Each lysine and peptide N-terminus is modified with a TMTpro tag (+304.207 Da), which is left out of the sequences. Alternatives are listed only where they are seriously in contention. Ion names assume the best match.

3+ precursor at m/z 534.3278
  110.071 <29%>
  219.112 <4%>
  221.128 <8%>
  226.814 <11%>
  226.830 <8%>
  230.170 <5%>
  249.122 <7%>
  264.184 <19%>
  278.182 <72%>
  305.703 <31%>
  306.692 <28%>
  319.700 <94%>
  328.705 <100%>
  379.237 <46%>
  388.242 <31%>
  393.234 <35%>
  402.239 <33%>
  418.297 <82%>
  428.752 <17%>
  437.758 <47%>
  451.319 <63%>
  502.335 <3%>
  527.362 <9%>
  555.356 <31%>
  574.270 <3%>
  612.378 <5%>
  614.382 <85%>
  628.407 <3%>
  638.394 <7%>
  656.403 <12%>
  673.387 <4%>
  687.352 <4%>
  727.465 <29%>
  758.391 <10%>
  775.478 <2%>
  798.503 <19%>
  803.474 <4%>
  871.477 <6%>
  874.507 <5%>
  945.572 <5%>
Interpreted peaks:
328.71: b3++
319.70: b3-H2O++
614.38: y2
418.30: b1
278.18: b2++
451.32: y1
437.76: b5++
393.23: b4-H2O++
402.24: b4++
555.36: b2
110.07: immonium H
727.47: y3
798.50: y4
428.75: b5-H2O++
656.40: b3
527.36: a2
221.13: int. TF-CO
249.12: int. TF
638.39: b3-H2O
874.51: b5
945.57: y5
803.47: b4
219.11: int. FA
628.41: a3
775.48: a4
Proposed sequence: LHTFALYK
Chance of being right: 0.99
PTMs: only the fixed ones; Chemical formula: C65[13C]14H123N13[15N]4O17; Calculated monoisotopic mass: 1599.9634 Da; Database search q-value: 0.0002; Precursor neutral mass: 1599.962 Da; Order not fixed by the main ion series: none

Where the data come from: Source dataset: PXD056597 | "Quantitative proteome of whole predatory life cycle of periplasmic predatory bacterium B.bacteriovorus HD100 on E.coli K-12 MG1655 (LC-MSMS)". Species sampled: Bdellovibrio bacteriovorus HD100. Experimental condition: strain: HD100 and K-12 MG1655; material: cell pellet; genotype: wild type; medium: Ca/HEPES buffer. The enzyme used for digestion was trypsin. Acquisition was done on Orbitrap Fusion Lumos.